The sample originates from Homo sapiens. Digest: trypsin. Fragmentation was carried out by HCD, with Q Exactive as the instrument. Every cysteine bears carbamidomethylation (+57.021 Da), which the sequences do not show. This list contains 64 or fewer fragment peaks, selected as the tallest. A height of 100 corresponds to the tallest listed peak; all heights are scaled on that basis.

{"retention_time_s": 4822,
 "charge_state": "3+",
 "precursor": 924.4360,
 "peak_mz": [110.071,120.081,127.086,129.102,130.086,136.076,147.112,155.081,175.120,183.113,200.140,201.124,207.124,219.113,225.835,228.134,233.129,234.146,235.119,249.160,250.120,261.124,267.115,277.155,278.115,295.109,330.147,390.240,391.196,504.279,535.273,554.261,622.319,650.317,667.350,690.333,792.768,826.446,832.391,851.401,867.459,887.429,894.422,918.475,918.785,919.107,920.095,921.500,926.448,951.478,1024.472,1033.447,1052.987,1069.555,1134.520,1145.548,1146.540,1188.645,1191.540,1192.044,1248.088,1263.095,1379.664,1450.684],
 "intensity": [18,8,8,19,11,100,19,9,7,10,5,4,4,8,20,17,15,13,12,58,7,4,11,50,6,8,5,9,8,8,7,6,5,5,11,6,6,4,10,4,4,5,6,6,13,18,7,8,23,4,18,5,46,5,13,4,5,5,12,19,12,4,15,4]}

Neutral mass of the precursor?
Using (m/z − 1.00728) × 3, the mass is 2770.286 Da.

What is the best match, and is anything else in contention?
LYLNYGPYSSYAPHYDSTFANISK, 99%

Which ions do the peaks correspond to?
ion	m/z
imm(H)	110.071
imm(F)	120.081
int. GP-CO	127.086
y1-H2O	129.102
y1-NH3	130.086
imm(Y)	136.076
y1	147.112
int. GP	155.081
int. IS-H2O	183.113
int. LN-CO	200.140
int. IS	201.124
int. PH-CO	207.124
int. FA	219.113
int. LN	228.134
int. PY-CO	233.129
y2	234.146
int. PH	235.119
a2	249.160
int. NY-CO	250.120
int. PY	261.124
b2	277.155
int. NY	278.115
b3	390.240
int. YLN	391.196
b4	504.279
int. YLNY	554.261
b5-NH3	650.317
b5	667.350
y12^2	690.333
y22^3	832.391
y8	867.459
y16^2	894.422
y18^2	1024.472
y19^2	1052.987
y20^2	1134.520
y10	1145.548
y21^2	1191.540
y21^2+i	1192.044
y22^2	1248.088
y12	1379.664
y13	1450.684